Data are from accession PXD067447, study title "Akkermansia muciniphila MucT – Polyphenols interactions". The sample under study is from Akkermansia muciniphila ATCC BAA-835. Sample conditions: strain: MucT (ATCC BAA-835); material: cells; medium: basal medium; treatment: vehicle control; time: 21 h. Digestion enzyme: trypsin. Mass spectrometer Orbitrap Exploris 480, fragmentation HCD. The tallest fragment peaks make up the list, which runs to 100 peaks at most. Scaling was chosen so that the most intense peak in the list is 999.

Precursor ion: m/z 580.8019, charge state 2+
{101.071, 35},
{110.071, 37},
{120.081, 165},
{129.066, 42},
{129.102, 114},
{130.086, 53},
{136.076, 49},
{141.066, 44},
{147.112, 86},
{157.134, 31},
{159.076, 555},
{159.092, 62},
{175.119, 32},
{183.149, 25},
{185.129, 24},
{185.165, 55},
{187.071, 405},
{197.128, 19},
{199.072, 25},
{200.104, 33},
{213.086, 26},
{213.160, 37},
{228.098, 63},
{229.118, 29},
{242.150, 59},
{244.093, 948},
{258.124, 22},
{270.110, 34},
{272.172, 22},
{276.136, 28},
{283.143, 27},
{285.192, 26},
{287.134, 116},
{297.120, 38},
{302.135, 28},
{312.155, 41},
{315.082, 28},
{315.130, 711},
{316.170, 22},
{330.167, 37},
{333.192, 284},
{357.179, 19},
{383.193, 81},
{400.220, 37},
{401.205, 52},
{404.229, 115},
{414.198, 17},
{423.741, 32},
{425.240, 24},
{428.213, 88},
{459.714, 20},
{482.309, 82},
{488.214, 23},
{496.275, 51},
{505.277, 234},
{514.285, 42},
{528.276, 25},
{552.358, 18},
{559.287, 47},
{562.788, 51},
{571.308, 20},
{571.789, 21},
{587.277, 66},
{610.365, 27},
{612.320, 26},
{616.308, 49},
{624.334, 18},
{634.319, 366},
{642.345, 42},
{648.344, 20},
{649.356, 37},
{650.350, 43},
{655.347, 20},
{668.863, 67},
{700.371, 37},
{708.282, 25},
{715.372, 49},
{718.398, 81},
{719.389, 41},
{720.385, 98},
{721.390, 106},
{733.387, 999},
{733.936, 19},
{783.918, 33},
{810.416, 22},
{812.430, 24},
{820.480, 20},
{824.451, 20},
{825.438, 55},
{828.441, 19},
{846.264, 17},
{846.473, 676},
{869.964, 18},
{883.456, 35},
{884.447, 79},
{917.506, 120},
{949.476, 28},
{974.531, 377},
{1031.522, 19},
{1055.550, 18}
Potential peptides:
1) DAGAIVETAWK | 99%
Monoisotopic mass: 1159.5873 Da
Error: +1.6 ppm
Matched intensity: 76%
Bonds covered: 9 of 10
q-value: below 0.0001
Protein: UDP-glucose 4-epimerase (Amuc_1125, B2UR66)
Residues: 309-319
Stretches of unproven order: D1-A2
Fragment matches: 147.112: y1+ +K; 333.192: y2+ +W; 404.229: y3+ +A; 505.277: y4+ +T; 634.319: y5+ +E; 733.387: y6+ +V; 846.473: y7+ +I; 423.741: y7++; 917.506: y8+ +A; 974.531: y9+ +G; 187.071: b2+ +DA; 244.093: b3+ +G; 315.130: b4+ +A; 428.213: b5+ +I; 129.102: y1-H2O+; 130.086: y1-NH3+; 616.308: y5-H2O+; 715.372: y6-H2O+; 514.285: y10-H2O++; 297.120: b4-H2O+; 159.076: a2+; 287.134: a4+; 400.220: a5+; 571.789: parent-H2O++; 101.071: internal AG-CO; 129.066: internal AG; 157.134: internal AI-CO; 185.129: internal AI; 185.165: internal IV-CO; 200.104: internal AGA; 213.160: internal IV; 229.118: internal VE; 242.150: internal GAI; 258.124: internal AW; 302.135: internal ETA; 312.155: internal VET-H2O; 330.167: internal VET; 401.205: internal VETA; 488.214: internal ETAW; 159.092: Imm-W